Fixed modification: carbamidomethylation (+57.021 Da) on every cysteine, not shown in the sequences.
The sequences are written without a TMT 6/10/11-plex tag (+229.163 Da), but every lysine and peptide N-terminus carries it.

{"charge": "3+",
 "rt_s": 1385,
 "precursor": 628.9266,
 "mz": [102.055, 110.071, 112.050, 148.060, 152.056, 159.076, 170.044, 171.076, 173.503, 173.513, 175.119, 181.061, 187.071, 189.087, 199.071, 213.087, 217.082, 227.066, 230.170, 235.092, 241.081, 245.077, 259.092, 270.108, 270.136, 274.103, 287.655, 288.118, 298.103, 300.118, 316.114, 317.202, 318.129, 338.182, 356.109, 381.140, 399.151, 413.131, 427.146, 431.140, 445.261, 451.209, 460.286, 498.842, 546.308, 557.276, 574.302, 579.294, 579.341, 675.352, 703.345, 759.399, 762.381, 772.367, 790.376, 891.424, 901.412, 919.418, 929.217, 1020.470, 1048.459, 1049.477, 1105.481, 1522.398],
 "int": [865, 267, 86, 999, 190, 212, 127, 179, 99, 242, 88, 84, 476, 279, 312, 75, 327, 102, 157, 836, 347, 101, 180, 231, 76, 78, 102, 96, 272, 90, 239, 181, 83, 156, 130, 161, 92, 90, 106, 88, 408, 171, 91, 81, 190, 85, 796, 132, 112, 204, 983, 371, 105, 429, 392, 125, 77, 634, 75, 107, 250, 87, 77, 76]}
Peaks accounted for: imm(E) 102.055 | y1 148.060 | int. EG-CO 159.076 | int. TS-H2O 171.076 | int. EG 187.071 | int. TS 189.087 | y2-H2O 217.082 | int. ED-H2O 227.066 | intact tag 230.170 | y2 235.092 | int. EE-H2O 241.081 | int. ED 245.077 | int. EE 259.092 | int. DAT-H2O 270.108 | int. DAT 288.118 | int. EEG-H2O 298.103 | int. EEG 316.114 | b1 317.202 | y3-H2O 318.129 | int. GEED 431.140 | b2 445.261 | a3 546.308 | b3-NH3 557.276 | b3 574.302 | a4 675.352 | b4 703.345 | a5 762.381 | b5-H2O 772.367 | b5 790.376 | a6 891.424 | b6-H2O 901.412 | b6 919.418 | a7 1020.470 | b7 1048.459 | b7 isotope 1049.477 | b8 1105.481
Top hit: SQEESEEGEEDATSE (99%)
PTMs: only the fixed ones
Mass error: -0.8 ppm
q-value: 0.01
Protein: Secretogranin-1 (CHGB, P05060)
Taxon: Homo sapiens
Observed mass: 1883.758 Da
Order taken from the database: E9-T13

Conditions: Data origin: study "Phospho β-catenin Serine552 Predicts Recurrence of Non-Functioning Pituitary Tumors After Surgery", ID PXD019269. This sample is of Homo sapiens origin. Sample conditions: material: pituitary tumour tissue; clinical group: non-functioning pituitary tumour; extract: TiO2 phosphopeptide enrichment; tmt channels: non-invasive/non-recurrent (126), invasive (127, 129), recurrent (130); fraction: bRPLC fraction 4. The protease used was trypsin. Data were collected with HCD fragmentation on LTQ Orbitrap.